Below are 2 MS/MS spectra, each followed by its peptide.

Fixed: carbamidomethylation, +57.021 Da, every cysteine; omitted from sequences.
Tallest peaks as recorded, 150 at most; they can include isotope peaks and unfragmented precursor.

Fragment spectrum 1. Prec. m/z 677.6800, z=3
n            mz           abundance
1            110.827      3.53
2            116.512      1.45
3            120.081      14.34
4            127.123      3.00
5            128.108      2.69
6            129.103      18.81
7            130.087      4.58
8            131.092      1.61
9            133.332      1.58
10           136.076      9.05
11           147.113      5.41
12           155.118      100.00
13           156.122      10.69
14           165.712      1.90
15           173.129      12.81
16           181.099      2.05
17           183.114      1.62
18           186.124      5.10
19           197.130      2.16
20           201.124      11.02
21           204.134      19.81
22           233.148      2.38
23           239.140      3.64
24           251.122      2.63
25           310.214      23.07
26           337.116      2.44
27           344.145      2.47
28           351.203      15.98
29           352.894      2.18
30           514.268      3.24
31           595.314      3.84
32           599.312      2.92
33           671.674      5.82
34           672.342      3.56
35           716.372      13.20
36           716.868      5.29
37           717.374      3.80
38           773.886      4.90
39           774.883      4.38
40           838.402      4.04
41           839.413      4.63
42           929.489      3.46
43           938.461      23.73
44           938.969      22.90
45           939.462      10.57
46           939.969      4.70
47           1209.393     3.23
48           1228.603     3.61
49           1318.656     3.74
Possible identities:
#1 [+42.0106]-LTVEDLEKERDFYFGK (90%)
Elemental formula: C93H139N21O30; Measured neutral mass: 2030.018 Da
Matched peaks: 120.081 F immonium; 128.108 a1; 129.103 y1-18; 130.087 y1-17; 136.076 Y immonium; 147.113 y1; 186.124 y2-18; 204.134 y2; 239.140 b2-18; 344.145 int. VED; 351.203 y3; 514.268 y4; 595.314 y9^2+; 671.674 prec-18^3+; 716.372 y11^2+; 716.868 y11^2+ M+1; 717.374 y11^2+ M+2; 773.886 y12^2+; 838.402 y13^2+; 938.461 y15^2+; 938.969 y15^2+ M+1; 1318.656 y10

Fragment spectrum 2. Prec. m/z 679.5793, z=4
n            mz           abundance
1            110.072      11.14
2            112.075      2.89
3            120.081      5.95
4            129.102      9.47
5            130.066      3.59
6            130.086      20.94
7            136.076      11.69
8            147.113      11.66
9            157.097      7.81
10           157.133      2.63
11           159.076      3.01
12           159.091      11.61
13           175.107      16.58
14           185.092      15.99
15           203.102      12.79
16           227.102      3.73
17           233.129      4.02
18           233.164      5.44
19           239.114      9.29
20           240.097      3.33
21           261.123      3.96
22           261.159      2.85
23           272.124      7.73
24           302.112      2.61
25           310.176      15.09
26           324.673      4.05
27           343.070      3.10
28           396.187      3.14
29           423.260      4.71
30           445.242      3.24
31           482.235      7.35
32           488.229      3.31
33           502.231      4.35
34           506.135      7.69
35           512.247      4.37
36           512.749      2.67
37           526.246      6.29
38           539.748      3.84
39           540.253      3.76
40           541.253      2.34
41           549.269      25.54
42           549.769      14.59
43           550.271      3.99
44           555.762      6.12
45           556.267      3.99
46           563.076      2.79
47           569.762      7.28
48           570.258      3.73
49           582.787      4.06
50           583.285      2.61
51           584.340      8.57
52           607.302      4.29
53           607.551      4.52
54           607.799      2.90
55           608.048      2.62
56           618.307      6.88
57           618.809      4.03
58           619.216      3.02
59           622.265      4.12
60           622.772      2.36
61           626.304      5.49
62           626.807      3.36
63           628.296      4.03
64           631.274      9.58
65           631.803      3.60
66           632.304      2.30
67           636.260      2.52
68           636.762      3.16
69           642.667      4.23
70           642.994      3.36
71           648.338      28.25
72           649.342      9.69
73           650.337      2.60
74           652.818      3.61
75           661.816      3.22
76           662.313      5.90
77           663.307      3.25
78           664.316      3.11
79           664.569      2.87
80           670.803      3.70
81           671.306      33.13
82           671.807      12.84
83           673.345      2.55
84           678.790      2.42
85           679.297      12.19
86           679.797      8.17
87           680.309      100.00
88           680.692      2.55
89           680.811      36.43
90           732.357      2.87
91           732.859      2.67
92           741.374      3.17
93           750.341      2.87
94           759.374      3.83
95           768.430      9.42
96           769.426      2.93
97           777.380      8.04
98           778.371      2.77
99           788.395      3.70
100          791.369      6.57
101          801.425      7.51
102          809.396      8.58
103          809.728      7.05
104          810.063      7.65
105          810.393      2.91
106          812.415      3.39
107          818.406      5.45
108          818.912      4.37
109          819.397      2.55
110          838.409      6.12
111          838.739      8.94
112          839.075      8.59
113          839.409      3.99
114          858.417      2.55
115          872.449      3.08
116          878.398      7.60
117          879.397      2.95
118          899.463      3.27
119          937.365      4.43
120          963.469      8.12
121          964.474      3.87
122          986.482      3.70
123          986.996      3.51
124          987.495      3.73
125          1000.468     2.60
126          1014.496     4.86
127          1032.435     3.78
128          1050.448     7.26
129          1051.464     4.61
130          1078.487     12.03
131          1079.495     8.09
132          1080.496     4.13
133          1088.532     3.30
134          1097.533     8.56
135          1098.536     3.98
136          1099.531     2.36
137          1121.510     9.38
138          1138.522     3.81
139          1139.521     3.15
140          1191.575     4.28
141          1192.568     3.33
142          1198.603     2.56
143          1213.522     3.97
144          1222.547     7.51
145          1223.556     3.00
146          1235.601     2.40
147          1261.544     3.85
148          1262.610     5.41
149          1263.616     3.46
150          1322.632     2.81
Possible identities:
#1 TTSPEEVHAQPYIAIDWEPEM[+15.9949]KK (99%)
Elemental formula: C121H183N29O40S; Measured neutral mass: 2714.288 Da
Matched peaks: 110.072 H immonium; 129.102 y1-18; 130.086 y1-17; 136.076 Y immonium; 147.113 y1; 159.091 W immonium; 175.107 a2; 185.092 b2-18; 203.102 b2; 272.124 b3-18; 324.673 y5^2+; 445.242 int. PYIA; 482.235 y7^2+; 502.231 int. PEM[+15.9949]K; 539.748 y8^2+; 540.253 y8^2+ M+1; 584.340 y5-64; 607.302 y20^4+; 607.551 y20^4+ M+1; 607.799 y20^4+ M+2; 608.048 y20^4+ M+3; 631.803 y10^2+; 632.304 y10^2+ M+1; 648.338 y5; 649.342 y5 M+1; 663.307 int. PEEVHA; 670.803 b12^2+; 759.374 y6-18; 777.380 y6; 809.396 y20^3+; 809.728 y20^3+ M+1; 810.063 y20^3+ M+2; 810.393 y20^3+ M+3; 818.406 y13^2+; 818.912 y13^2+ M+1; 838.409 y21^3+; 838.739 y21^3+ M+1; 839.075 y21^3+ M+2; 839.409 y21^3+ M+3; 899.463 y7-64; 963.469 y7; 964.474 y7 M+1; 986.482 y16^2+; 1078.487 y8; 1079.495 y8 M+1; 1080.496 y8 M+2; 1138.522 b20-18^2+; 1191.575 y9; 1198.603 y10-64; 1262.610 y10; 1263.616 y10 M+1

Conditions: Sample source (organism): Homo sapiens. Peptides were produced with trypsin as the protease. Precursors were fragmented using HCD.